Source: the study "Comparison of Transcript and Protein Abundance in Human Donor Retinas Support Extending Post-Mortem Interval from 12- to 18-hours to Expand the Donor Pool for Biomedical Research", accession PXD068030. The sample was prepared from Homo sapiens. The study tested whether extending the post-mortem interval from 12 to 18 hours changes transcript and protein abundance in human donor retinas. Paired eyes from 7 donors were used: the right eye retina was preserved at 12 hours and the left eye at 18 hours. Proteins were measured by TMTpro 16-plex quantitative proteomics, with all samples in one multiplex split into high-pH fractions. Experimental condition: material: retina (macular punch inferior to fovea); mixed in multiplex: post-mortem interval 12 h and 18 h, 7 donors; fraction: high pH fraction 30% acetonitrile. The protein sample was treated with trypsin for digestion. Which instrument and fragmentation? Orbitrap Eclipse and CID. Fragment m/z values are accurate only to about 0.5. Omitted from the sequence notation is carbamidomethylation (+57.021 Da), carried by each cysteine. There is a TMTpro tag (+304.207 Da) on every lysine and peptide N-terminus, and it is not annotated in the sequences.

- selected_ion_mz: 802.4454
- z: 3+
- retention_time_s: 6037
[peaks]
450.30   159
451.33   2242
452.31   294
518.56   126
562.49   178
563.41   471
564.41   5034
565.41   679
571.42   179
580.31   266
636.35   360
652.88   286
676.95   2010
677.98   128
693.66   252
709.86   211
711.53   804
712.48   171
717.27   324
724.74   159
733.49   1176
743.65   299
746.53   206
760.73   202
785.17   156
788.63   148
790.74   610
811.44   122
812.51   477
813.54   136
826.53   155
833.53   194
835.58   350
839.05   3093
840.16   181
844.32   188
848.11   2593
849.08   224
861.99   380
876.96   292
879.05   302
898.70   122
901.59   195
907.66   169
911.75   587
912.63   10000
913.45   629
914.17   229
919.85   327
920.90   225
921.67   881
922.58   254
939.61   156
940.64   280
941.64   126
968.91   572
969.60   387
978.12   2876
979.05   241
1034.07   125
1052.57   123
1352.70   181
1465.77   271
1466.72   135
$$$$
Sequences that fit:
- LYGDDALDNALQTFIK [99%]
PTMs: only the fixed ones
Chemical formula: C97[13C]14H175N21[15N]4O33
Error: +0.4 ppm
Share of listed intensity explained: 74%
Cleavages seen: 6 of 15
Organism: Homo sapiens
Order not fixed by the main ion series: L1-A10
Identified fragments: 451.33 (y(1)); 452.31 (y(1) isotope); 564.41 (y(2)); 565.41 (y(2) isotope); 676.95 (b(10)²⁺); 711.53 (y(3)); 712.48 (y(3) isotope); 733.49 (b(11)²⁺); 812.51 (y(4)); 813.54 (y(4) isotope); 839.05 (b(13)-H2O²⁺); 848.11 (b(13)²⁺); 912.63 (b(14)-H2O²⁺); 921.67 (b(14)²⁺); 940.64 (y(5)); 941.64 (y(5) isotope); 978.12 (b(15)²⁺); 1352.70 (b(10)); 1465.77 (b(11))